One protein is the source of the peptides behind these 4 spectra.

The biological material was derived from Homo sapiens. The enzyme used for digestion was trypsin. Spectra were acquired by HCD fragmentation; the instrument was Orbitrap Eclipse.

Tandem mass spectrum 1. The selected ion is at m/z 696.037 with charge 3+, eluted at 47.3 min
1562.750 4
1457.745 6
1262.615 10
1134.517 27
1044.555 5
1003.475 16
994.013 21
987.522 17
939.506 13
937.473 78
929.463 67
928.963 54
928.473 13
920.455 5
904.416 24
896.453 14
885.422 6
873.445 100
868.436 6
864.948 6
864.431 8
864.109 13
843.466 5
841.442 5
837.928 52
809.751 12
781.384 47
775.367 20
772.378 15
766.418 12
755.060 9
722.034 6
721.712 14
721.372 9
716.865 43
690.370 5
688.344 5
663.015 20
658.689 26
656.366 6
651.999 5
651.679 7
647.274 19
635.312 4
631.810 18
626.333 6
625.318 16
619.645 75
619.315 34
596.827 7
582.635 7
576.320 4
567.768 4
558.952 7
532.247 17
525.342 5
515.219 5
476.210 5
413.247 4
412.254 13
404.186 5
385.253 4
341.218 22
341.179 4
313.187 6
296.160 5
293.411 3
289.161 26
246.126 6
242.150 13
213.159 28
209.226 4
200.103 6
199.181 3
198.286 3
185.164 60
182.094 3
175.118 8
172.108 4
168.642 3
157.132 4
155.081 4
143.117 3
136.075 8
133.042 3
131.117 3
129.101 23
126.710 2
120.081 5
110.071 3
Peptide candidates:
1. VLQALEGLKMVEKDQDGGR, probability 99%
Peak labels: 175.12: y1 | 289.16: y3 | 404.19: y4 | 532.25: y5 | 647.27: y6 | 775.37: y7 | 904.42: y8 | 1003.48: y9 | 1134.52: y10 | 567.77: y10++ | 1262.62: y11 | 631.81: y11++ | 688.34: y12++ | 716.87: y13++ | 781.38: y14++ | 837.93: y15++ | 873.45: y16++ | 582.64: y16+++ | 937.47: y17++ | 625.32: y17+++ | 994.01: y18++ | 663.02: y18+++ | 213.16: b2 | 341.22: b3 | 412.25: b4 | 525.34: b5 | 656.37: b12++ | 515.22: y5-NH3 | 772.38: y14-H2O++ | 864.43: y16-H2O++ | 928.47: y17-H2O++ | 928.96: y17-NH3++ | 185.16: a2 | 172.11: internal QA-CO | 200.10: internal QA | 242.15: internal LQ | 313.19: internal LQA | 929.46: y17-NH3++ isotope

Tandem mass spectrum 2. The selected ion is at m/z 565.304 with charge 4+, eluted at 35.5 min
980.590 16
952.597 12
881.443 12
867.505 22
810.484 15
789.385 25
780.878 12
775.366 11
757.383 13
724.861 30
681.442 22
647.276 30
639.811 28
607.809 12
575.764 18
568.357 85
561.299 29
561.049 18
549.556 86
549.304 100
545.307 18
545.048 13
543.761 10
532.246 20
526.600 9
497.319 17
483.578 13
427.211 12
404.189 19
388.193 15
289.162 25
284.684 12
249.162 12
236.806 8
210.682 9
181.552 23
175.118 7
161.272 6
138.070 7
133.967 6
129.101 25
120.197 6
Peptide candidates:
1. RVLQALEGLKM[Oxidation]VEKDQDGGR, probability 99%
Peak labels: 175.12: y1 | 289.16: y3 | 404.19: y4 | 532.25: y5 | 647.28: y6 | 775.37: y7 | 388.19: y7++ | 575.76: y10++ | 639.81: y11++ | 724.86: y13++ | 483.58: y13+++ | 789.39: y14++ | 881.44: y16++ | 497.32: b4 | 249.16: b4++ | 568.36: b5 | 284.68: b5++ | 681.44: b6 | 810.48: b7 | 867.51: b8 | 980.59: b9 | 543.76: y10-CH4SO++ | 607.81: y11-CH4SO++ | 757.38: y14-CH4SO++ | 780.88: y14-NH3++ | 952.60: a9 | 549.30: parent-CH4SO++++ | 561.05: parent-NH3++++ | 549.56: parent-CH4SO++++ isotope | 561.30: parent-NH3++++ isotope

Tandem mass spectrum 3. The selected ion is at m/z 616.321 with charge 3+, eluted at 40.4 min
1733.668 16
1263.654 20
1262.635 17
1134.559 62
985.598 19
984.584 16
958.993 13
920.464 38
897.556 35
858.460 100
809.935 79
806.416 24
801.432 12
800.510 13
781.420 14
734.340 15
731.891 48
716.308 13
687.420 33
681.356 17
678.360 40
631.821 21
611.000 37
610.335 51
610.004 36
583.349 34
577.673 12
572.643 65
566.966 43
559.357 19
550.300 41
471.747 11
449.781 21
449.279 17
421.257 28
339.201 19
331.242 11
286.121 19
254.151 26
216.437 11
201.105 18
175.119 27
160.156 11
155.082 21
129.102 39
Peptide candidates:
1. MPGVTVKDVNQQEFVR, probability 99%
Peak labels: 175.12: y1 | 421.26: y3 | 550.30: y4 | 678.36: y5 | 806.42: y6 | 920.46: y7 | 1134.56: y9 | 1262.64: y10 | 631.82: y10++ | 681.36: y11++ | 731.89: y12++ | 781.42: y13++ | 809.94: y14++ | 858.46: y15++ | 572.64: y15+++ | 286.12: b3 | 801.43: y14-NH3++ | 201.11: a2 | 155.08: internal PG | 254.15: internal PGV

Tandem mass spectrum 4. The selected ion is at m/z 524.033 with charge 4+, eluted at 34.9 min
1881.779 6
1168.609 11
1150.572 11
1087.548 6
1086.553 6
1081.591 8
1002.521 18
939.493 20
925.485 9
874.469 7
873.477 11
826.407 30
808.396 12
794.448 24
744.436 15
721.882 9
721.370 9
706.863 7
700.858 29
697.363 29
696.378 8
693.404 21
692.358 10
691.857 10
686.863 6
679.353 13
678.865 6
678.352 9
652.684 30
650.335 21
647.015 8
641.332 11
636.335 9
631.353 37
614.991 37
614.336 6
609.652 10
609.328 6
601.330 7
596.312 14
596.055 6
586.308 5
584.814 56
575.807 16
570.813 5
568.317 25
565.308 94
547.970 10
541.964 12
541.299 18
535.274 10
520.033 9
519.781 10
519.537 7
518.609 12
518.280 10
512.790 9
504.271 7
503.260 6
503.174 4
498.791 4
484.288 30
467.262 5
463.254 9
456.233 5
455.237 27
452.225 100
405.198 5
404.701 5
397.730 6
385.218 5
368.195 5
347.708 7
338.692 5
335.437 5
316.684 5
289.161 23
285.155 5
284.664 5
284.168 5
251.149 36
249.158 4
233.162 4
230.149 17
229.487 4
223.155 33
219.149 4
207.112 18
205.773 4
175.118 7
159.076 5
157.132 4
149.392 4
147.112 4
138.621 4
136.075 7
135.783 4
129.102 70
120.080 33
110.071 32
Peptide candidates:
1. HLYLRGGAGVGSMTKIYGGR, probability 99%
Peak labels: 175.12: y1 | 289.16: y3 | 452.23: y4 | 565.31: y5 | 693.40: y6 | 794.45: y7 | 397.73: y7++ | 535.27: y10++ | 614.99: y18+++ | 652.68: y19+++ | 251.15: b2 | 463.25: b9++ | 512.79: b10++ | 1081.59: b11 | 541.30: b11++ | 1168.61: b12 | 584.81: b12++ | 650.34: b13++ | 700.86: b14++ | 547.97: b16+++ | 338.69: y6-NH3++ | 504.27: b10-NH3++ | 575.81: b12-H2O++ | 641.33: b13-H2O++ | 691.86: b14-H2O++ | 223.16: a2 | 519.78: parent-NH3++++ | 230.15: internal TK | 285.16: internal GAGV | 110.07: imm(H) | 136.08: imm(Y) | 520.03: parent-NH3++++ isotope | 692.36: b14-H2O++ isotope

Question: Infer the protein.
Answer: Small ribosomal subunit protein eS19 (RPS19, P39019).

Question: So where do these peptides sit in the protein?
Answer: MPGVTVKDVNQQEFVR (1-16), HLYLRGGAGVGSMTKIYGGR (63-82), RVLQALEGLKMVEKDQDGGR (102-121), VLQALEGLKMVEKDQDGGR (103-121).

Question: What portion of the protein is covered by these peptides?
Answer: Covered residues: 56/145 (39%).